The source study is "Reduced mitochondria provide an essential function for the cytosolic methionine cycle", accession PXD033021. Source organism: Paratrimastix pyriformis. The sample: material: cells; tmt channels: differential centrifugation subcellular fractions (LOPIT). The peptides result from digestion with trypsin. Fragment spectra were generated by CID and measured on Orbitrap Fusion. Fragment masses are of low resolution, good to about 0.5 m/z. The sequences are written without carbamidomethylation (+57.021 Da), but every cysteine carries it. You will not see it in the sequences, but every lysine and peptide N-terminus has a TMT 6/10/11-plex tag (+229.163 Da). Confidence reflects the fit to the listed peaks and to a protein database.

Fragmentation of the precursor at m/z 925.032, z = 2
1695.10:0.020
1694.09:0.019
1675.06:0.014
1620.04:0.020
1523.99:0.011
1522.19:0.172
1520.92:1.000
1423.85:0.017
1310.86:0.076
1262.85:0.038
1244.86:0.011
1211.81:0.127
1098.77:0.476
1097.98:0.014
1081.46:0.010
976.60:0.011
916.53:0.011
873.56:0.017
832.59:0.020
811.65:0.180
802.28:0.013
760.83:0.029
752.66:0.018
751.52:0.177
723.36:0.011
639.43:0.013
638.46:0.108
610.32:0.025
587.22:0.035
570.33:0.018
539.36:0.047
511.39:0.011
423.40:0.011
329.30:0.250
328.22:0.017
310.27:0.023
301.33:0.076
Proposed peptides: {"VPIVIPQASQPWER": 0.99}
Monoisotopic mass: 1848.0461 Da
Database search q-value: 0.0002
Protein's organism: Paratrimastix pyriformis
Measured neutral mass: 1848.049 Da
Stretches of unproven order: P2-I3, P6-Q10, P11-E13
What each peak is: {"301.33": "a1", "329.30": "b1", "539.36": "b3", "587.22": "y4", "610.32": "a4", "638.46": "b4", "639.43": "b4 iso1", "751.52": "b5", "752.66": "b5 iso1", "760.83": "y13++", "1098.77": "y9", "1211.81": "y10", "1244.86": "b10-H2O", "1262.85": "b10", "1310.86": "y11", "1520.92": "y13", "1675.06": "b13"}